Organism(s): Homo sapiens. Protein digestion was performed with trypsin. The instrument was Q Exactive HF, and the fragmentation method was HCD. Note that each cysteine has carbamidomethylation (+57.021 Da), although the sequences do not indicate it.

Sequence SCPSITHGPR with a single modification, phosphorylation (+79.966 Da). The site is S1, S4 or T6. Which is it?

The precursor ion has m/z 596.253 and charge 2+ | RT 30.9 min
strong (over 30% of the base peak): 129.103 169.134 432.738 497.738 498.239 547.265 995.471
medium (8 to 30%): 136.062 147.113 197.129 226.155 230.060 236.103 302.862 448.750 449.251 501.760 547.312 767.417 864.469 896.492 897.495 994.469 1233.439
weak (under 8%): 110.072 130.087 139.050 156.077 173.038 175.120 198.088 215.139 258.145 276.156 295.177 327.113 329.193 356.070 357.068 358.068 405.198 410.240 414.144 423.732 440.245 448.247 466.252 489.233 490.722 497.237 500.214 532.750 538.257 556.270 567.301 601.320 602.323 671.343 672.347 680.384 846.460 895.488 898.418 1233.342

Modification at S1 explains y8^2+ at 432.738, y7 at 767.417 and y8 at 864.469; modification at S4 does not. There is a fit between y8^2+ at 432.738, y7 at 767.417 and y8 at 864.469 and S1, and none between y8^2+ at 432.738, y7 at 767.417 and y8 at 864.469 and T6. The modified residue is S1: S(ph)CPSITHGPR.

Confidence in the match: 99%
Annotation:
  110.072 immonium H
  175.120 y1
  230.060 b2-H3PO4
  327.113 b3-H3PO4
  329.193 y3
  414.144 b4-H3PO4
  423.732 y8-H2O^2+
  432.738 y8^2+
  466.252 y4
  547.265 precursor-H3PO4^2+
  567.301 y5
  680.384 y6
  767.417 y7
  846.460 y8-H2O
  864.469 y8